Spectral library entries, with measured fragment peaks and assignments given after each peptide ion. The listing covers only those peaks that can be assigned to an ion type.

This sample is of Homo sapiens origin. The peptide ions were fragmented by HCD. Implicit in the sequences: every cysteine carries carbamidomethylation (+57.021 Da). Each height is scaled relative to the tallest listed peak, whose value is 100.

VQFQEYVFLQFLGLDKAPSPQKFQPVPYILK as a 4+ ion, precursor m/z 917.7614
120.081	30	immonium F
211.108	33	b2-NH3
228.135	100	b2
260.198	11	y2
276.135	33	internal QF
375.205	19	b3
405.179	21	internal FQE
568.242	10	internal FQEY
633.400	31	y5
729.432	10	y12++
821.475	12	y14++
829.521	31	y7
921.038	10	y16++
925.542	11	y24+++
958.567	10	y25+++
1012.914	11	y26+++
1013.243	25	y26+++ 13C
1055.919	10	y27+++
1056.258	24	y27+++ 13C
1063.608	27	y19++
1104.649	12	y9
1120.148	13	y20++
1147.634	18	y29+++
1147.969	49	y29+++ 13C
1193.691	14	y21++
1194.186	26	y21++ 13C
1257.724	12	y22++
1258.216	21	y22++ 13C
1387.798	12	y24++
1388.293	30	y24++ 13C
Match probability: 0.99